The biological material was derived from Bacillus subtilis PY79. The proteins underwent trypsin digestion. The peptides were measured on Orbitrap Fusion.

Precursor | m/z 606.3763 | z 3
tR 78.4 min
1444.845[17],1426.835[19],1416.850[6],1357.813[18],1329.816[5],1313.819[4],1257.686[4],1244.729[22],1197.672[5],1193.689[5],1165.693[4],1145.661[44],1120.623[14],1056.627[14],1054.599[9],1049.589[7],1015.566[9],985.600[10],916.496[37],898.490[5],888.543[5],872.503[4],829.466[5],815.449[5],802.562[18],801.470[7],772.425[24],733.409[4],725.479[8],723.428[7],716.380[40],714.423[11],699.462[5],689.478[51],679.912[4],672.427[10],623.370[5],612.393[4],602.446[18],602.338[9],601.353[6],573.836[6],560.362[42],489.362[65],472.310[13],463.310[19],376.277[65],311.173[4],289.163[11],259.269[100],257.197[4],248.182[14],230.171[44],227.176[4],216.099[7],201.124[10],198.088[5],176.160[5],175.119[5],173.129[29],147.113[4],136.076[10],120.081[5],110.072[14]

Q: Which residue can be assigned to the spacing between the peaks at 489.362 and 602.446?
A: The spacing of 113.084 matches leucine or isoleucine (L/I), whose residue mass is 113.084.

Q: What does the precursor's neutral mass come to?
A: 1816.107 Da, from (m/z − 1.00728) × 3.

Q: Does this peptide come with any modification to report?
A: Yes. Reportable: a TMT 6/10/11-plex tag on K4 and a TMT 6/10/11-plex tag on K12.

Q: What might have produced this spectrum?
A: SLNK(+229.16)EDVLSILK(+229.16) [almost certain, 99%]

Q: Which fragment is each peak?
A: a2 173.129; b2 201.124; intact tag 230.171; y1 376.277; y2 489.362; int. NK(+229.16)E 601.353; int. K(+229.16)ED 602.338; y3 602.446; b4 672.427; y4 689.478; int. NK(+229.16)ED 716.380; b5 801.470; y5 802.562; b6-H2O 898.490; b6 916.496; b7 1015.566; b9-H2O 1197.672